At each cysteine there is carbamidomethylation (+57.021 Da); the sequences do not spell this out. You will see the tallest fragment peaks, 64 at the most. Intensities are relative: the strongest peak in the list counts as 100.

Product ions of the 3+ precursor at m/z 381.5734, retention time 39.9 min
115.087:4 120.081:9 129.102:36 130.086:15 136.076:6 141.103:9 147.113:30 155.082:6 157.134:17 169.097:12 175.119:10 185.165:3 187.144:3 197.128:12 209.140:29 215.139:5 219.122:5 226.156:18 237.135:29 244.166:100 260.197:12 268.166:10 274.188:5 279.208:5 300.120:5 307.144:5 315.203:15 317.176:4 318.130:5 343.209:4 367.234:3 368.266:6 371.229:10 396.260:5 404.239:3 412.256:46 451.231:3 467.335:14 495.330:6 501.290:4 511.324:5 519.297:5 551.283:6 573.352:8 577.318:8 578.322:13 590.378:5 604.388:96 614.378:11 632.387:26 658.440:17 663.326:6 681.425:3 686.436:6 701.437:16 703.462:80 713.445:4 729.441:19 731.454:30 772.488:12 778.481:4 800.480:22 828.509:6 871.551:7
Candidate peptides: {"HVKPGLVPAPK": 0.99}
Modifications: none | Precursor error: +1.1 ppm | Share of listed intensity explained: 55% | Protein match: Uncharacterized protein (g.541, A0A1B6G2A7)
Peaks accounted for: 129.10 y1-H2O | 130.09 y1-NH3 | 147.11 y1 | 209.14 a2 | 219.12 b2-H2O | 226.16 y2-H2O | 237.14 b2 | 244.17 y2 | 268.17 internal PGL | 315.20 y3 | 367.23 internal PGLV | 396.26 internal KPGL | 412.26 y4 | 501.29 b5-H2O | 511.32 y5 | 614.38 b6-H2O | 632.39 b6 | 681.43 y7 | 703.46 a7 | 713.45 b7-H2O | 731.45 b7 | 778.48 y8 | 828.51 b8

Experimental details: The study traces how sperm conjugation evolved across arthropods and uses comparative proteomics of spermatostyles (sperm conjugate structures) from true bugs to test for molecular convergence with beetles. Spermatostyles pooled from several males were prepared in two replicate samples per species, each split into four gel slices. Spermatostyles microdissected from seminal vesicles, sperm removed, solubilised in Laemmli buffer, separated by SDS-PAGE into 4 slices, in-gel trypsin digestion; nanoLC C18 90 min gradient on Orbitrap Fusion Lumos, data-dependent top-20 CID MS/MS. The sample was digested using trypsin. Mass spectrometer used: Orbitrap Fusion Lumos.